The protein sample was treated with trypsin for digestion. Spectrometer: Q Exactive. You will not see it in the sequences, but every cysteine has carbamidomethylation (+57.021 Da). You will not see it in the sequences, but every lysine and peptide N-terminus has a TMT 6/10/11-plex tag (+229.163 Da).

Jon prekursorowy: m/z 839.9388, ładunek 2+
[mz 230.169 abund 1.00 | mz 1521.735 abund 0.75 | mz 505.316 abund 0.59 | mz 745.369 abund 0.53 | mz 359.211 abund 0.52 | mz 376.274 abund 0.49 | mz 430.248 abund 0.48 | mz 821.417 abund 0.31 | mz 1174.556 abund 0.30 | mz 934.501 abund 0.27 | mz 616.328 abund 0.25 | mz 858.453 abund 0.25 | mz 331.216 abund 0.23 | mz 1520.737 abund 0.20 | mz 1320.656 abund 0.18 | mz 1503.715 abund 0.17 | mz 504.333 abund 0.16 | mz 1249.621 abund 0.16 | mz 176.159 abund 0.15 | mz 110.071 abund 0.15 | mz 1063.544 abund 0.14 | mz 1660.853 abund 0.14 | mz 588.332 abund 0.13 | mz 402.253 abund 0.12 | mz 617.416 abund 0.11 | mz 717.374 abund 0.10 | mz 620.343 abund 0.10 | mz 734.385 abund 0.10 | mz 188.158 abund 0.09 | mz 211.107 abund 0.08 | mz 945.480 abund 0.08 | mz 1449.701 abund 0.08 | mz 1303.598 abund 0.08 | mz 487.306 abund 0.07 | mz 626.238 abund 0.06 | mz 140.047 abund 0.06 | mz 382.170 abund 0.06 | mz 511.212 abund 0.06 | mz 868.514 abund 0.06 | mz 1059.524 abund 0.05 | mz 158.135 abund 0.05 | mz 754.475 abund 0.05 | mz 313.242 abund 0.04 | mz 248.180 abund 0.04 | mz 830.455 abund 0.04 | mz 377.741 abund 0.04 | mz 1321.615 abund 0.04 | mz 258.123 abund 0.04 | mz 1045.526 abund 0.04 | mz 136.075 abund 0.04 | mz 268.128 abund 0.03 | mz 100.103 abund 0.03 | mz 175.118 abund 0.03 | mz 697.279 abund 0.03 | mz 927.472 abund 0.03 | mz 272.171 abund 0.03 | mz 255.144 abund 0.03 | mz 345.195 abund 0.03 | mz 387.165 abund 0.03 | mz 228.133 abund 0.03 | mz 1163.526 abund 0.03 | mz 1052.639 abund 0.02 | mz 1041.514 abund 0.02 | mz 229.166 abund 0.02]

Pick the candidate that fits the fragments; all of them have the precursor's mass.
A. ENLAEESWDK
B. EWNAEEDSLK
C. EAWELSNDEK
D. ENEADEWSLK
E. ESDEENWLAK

C
Series b and y, matched ions: 4 for A, 4 for B, 18 for C, 4 for D and 4 for E.

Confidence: firm, 99%
Matched peaks: 376.274: y1; 505.316: y2; 620.343: y3; 734.385: y4; 821.417: y5; 934.501: y6; 1063.544: y7; 1249.621: y8; 1320.656: y9; 359.211: b1; 430.248: b2; 616.328: b3; 745.369: b4; 858.453: b5; 945.480: b6; 1059.524: b7; 1174.556: b8; 1303.598: b9; 487.306: y2-18; 1045.526: y7-18; 927.472: b6-18; 1041.514: b7-18; 331.216: a1; 402.253: a2; 588.332: a3; 717.374: a4; 830.455: a5; 258.123: internal-AW; 387.165: internal-AWE; 230.169: intact tag